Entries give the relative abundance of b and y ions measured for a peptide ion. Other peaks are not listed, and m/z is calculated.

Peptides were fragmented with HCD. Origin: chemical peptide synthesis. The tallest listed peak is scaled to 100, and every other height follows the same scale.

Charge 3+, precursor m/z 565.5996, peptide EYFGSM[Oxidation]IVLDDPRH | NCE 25
156.077  9 = y1+; 205.119  15 = y3++; 262.632  5 = y4++; 293.113  19 = b2+
320.146  4 = y5++; 376.688  17 = y6++; 409.231  69 = y3+; 426.222  9 = y7++
440.182  1 = b3+; 482.764  6 = y8++; 524.258  13 = y4+; 556.282  14 = y9++
599.798  21 = y10++; 628.309  100 = y11++; 639.284  22 = y5+; 701.843  59 = y12++
731.271  4 = b6+; 752.369  33 = y6+; 783.375  3 = y13++; 844.355  4 = b7+
851.437  15 = y7+; 943.423  2 = b8+; 964.521  5 = y8+

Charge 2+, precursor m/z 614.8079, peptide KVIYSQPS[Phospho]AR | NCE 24
175.119  11 = y1+; 228.171  36 = b2+; 246.156  30 = y2+; 341.255  43 = b3+
492.234  100 = b8++; 501.226  7 = y8++; 504.318  26 = b4+; 510.207  33 = y4+
591.350  13 = b5+; 719.409  41 = b6+; 725.298  43 = y6+; 888.361  54 = y7+
983.460  10 = b8+; 1001.445  85 = y8+; 1100.514  25 = y9+

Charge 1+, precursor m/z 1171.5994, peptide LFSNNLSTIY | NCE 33
261.160  24 = b2+; 295.165  5 = y2+; 348.192  9 = b3+; 462.235  13 = b4+
576.278  100 = b5+; 689.362  68 = b6+; 776.394  9 = b7+; 877.441  9 = b8+
990.525  4 = b9+

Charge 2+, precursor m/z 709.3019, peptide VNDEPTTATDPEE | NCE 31
148.060  16 = y1+; 214.119  10 = b2+; 277.103  7 = y2+; 329.146  19 = b3+
374.156  100 = y3+; 458.188  7 = b4+; 489.183  15 = y4+; 661.268  6 = y6+
757.336  5 = b7+; 828.373  7 = b8+; 960.416  8 = y9+; 1044.448  6 = b10+

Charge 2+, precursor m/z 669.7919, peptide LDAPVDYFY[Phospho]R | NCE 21
229.118  19 = b2+; 300.155  20 = b3+; 397.208  2 = b4+; 418.149  3 = y2+
496.277  8 = b5+; 520.218  100 = y7++; 555.736  65 = y8++; 565.217  9 = y3+
611.304  2 = b6+; 613.250  2 = y9++; 728.280  10 = y4+; 774.367  2 = b7+
843.307  24 = y5+; 942.376  7 = y6+; 1039.428  45 = y7+; 1110.466  12 = y8+
1225.493  3 = y9+

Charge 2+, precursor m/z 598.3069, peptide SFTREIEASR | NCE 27
175.119  51 = y1+; 235.108  17 = b2+; 262.151  4 = y2+; 333.188  96 = y3+
462.231  21 = y4+; 481.257  6 = y8++; 492.257  9 = b4+; 575.315  26 = y5+
621.299  9 = b5+; 704.357  25 = y6+; 734.383  16 = b6+; 863.426  100 = b7+
934.463  27 = b8+; 1021.495  47 = b9+